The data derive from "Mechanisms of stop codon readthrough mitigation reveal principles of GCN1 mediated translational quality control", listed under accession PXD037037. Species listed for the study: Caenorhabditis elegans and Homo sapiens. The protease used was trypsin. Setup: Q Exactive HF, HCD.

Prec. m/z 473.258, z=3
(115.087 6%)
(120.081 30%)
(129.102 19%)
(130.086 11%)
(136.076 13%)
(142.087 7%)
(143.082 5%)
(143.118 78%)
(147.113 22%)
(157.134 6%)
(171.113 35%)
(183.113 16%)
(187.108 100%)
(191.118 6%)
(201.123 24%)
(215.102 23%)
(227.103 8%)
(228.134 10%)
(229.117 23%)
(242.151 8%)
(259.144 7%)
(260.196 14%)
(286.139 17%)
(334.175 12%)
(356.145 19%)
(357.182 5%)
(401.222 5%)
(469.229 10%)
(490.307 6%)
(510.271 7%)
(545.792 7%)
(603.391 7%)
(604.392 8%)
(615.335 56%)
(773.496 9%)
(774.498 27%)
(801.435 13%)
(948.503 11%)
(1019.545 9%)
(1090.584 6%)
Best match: LDVAAFK[Carboxymethyl]PEELK
Confidence: leaning, 75%
Alternative assignments: -
Matched peaks:
Imm-F: 120.081
y1-H2O: 129.102
y1-NH3: 130.086
y1: 147.113
a2: 201.123
b2: 229.117
internal-VAA: 242.151
y2: 260.196
internal-DVA: 286.139
internal-PEE: 356.145
y6^2: 401.222
internal-PEEL: 469.229
y8^2: 510.271
y9^2: 545.792
y5: 615.335
y6: 801.435
y7: 948.503
y8: 1019.545
y9: 1090.584